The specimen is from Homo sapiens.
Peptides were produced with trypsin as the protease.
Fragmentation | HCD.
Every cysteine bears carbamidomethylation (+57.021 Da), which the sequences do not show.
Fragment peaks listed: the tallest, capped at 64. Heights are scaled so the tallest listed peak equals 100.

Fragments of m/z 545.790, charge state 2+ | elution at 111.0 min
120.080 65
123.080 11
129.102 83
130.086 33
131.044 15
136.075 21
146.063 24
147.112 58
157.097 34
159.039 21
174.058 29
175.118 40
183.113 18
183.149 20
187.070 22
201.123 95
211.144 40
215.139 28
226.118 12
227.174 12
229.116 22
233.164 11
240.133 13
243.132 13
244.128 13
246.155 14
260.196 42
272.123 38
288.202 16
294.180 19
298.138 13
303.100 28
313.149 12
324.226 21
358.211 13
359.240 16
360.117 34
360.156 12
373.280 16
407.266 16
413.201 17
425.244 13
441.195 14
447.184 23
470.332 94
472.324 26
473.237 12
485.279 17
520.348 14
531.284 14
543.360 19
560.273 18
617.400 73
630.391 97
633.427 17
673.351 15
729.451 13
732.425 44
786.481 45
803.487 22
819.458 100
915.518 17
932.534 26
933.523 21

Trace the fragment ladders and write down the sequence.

A neutral mass of 1089.565 Da follows from the precursor at m/z 545.790 with charge 2+.

Series: y; read from: C-terminus; start: water plus a proton (19.018):
y1 147.112: +128.094 = K
y2 260.196: +113.084 = L/I
y3 373.280: +113.084 = L/I
y4 470.332: +97.052 = P
y5 617.400: +147.068 = F
y6 732.425: +115.025 = D
y7 819.458: +87.033 = S
y8 932.534: +113.076 = L/I
How far from the last y ion to MH+? 158.04 = D with the terminal +43.01

b ladder as read from the N-terminus, with a proton (1.007) as the base:
b1 159.039: +158.032 = D with the terminal +43.01
b2 272.123: +113.084 = L/I

The matching sequence is [Carbamyl]-DLSDFPLIK, which has a calculated mass of 1089.571 Da. The masses do not tell L from I, so that choice is not read from the ladders.

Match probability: 0.99
Interpreted peaks:
- 120.080: imm(F)
- 129.102: y1-H2O
- 130.086: y1-NH3
- 131.044: a1
- 147.112: y1
- 159.039: b1
- 244.128: a2
- 260.196: y2
- 272.123: b2
- 324.226: internal-PLI
- 358.211: internal-FPL
- 360.156: internal-DFP
- 373.280: y3
- 447.184: internal-SDFP
- 470.332: y4
- 473.237: internal-DFPL
- 617.400: y5
- 732.425: y6
- 819.458: y7
- 915.518: y8-NH3
- 932.534: y8